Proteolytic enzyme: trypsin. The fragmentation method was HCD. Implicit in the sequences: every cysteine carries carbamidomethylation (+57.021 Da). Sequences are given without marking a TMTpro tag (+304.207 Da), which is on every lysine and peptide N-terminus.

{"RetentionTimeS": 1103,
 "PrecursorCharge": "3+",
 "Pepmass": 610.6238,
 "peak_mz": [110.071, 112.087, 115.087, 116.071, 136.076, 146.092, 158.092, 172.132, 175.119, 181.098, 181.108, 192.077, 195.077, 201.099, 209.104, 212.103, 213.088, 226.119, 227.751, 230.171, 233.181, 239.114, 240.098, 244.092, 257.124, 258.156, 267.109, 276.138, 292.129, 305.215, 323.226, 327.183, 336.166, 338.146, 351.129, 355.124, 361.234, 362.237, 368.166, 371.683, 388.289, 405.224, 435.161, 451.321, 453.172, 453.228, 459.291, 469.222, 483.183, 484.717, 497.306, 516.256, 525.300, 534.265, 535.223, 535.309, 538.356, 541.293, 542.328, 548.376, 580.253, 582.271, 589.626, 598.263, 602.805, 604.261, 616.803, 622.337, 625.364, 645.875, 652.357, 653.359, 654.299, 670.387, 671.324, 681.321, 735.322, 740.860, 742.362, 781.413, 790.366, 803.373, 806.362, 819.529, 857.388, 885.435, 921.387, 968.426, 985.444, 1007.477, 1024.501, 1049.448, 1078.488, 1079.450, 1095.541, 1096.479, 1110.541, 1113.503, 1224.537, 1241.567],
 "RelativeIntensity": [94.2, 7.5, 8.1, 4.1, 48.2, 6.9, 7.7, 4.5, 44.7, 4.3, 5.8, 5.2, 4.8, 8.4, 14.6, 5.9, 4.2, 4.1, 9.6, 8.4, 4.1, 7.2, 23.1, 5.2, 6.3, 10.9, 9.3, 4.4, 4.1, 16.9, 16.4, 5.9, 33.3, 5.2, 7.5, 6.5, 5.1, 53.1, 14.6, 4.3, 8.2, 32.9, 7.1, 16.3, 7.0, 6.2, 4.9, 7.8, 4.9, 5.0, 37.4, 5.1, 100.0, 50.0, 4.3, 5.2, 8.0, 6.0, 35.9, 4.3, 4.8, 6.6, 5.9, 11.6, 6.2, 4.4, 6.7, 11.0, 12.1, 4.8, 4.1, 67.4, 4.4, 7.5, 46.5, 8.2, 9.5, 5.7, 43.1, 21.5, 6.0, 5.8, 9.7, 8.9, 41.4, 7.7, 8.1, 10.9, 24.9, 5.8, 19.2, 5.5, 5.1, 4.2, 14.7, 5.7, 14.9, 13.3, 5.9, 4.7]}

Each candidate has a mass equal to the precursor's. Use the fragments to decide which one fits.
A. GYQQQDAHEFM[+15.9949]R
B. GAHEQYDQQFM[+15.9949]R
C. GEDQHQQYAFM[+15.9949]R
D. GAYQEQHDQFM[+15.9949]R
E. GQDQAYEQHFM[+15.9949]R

GYQQQDAHEFM[+15.9949]R, choice A.

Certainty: 99%
Labelled peaks:
  110.071 Imm-H
  112.087 Imm-R-NH3
  136.076 Imm-Y
  158.092 y1-NH3
  175.119 y1
  181.108 internal-AH-CO
  209.104 internal-AH
  239.114 internal-HE-CO
  244.092 internal-QD
  257.124 internal-QQ
  258.156 y2-CH4SO
  267.109 internal-HE
  292.129 internal-YQ
  305.215 cleaved tag
  336.166 y5-CH4SO^2
  338.146 internal-AHE
  362.237 b1
  368.166 y5^2
  405.224 y3-CH4SO
  453.172 internal-DAHE
  469.222 y3
  497.306 a2
  525.300 b2
  534.265 y4-CH4SO
  580.253 y4-H2O
  598.263 y4
  616.803 b8^2
  625.364 a3
  653.359 b3
  671.324 y5-CH4SO
  681.321 b9^2
  735.322 y5
  742.362 y6-CH4SO
  781.413 b4
  806.362 y6
  857.388 y7-CH4SO
  921.387 y7
  985.444 y8-CH4SO
  1007.477 b6-NH3
  1024.501 b6
  1049.448 y8
  1095.541 b7
  1113.503 y9-CH4SO
  1241.567 y10-CH4SO